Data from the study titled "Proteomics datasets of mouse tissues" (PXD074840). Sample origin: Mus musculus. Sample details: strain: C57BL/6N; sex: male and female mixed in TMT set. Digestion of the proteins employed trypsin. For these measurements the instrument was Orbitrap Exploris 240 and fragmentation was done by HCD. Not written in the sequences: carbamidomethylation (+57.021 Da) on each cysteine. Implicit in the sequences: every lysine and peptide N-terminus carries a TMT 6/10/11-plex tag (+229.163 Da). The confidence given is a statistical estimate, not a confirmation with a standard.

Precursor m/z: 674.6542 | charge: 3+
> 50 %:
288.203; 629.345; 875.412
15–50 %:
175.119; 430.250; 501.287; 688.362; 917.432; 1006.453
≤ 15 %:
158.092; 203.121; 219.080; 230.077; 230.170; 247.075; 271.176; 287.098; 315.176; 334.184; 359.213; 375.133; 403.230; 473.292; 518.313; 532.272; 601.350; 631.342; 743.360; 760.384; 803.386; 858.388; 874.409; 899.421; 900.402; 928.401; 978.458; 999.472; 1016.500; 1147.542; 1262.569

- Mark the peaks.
  175.119 → y1 +R
288.203 → y2 +L
403.230 → y3 +D
532.272 → y4 +E
631.342 → y5 +V
688.362 → y6 +G
803.386 → y7 +D
917.432 → y8 +N
1016.500 → y9 +V
1147.542 → y10 +M
1262.569 → y11 +D
359.213 → b1 +E
430.250 → b2 +A
501.287 → b3 +A
629.345 → b4 +Q
760.384 → b5 +M
875.412 → b6 +D
1006.453 → b7 +M
158.092 → y1-NH3
271.176 → y2-NH3
899.421 → y8-H2O
900.402 → y8-NH3
999.472 → y9-NH3
743.360 → b5-NH3
858.388 → b6-NH3
473.292 → a3
601.350 → a4
978.458 → a7
219.080 → int. MD-CO
230.077 → int. ND
247.075 → int. MD
287.098 → int. NDG
375.133 → int. QMD
230.170 → cleaved tag

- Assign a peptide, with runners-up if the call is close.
  EAAQMDMVNDGVEDLR (almost certain, 99%)

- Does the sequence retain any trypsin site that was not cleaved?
  None present.